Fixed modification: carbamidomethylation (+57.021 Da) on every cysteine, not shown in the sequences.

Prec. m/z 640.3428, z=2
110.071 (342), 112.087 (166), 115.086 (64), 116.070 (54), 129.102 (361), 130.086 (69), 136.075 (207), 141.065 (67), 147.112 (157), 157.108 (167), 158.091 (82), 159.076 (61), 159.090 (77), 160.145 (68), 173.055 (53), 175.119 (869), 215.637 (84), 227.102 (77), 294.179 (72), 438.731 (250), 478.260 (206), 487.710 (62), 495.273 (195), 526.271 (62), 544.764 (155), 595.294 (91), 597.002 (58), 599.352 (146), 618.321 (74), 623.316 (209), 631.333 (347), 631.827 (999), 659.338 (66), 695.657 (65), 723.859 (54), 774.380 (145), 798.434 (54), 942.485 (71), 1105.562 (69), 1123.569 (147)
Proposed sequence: RTVLEQASGYR
P(correct): 99%
Other candidates: nothing close
Elemental formula: C54H90N18O18 | Error: +2.3 ppm | Backbone bonds with an ion: 5 of 10 | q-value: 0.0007 | Species: Frankia alni | Observed mass: 1278.671 Da
Fragment assignments: 631.827 -> parent-NH3^2+ | 175.119 -> y1 | 631.333 -> parent-H2O^2+ | 136.075 -> immonium Y | 157.108 -> y1-H2O | 112.087 -> immonium R-NH3 | 544.764 -> b10-NH3^2+ | 1123.569 -> y10 | 599.352 -> b5 | 158.091 -> y1-NH3 | 942.485 -> b9 | 1105.562 -> b10 | 141.065 -> int. AS-H2O | 159.076 -> int. AS | 798.434 -> b7

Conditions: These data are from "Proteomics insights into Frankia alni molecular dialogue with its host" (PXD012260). Sample: Frankia alni ACN14a. Sample details: strain: ACN14a. The digestion used trypsin. Tandem mass spectra were obtained on Q Exactive.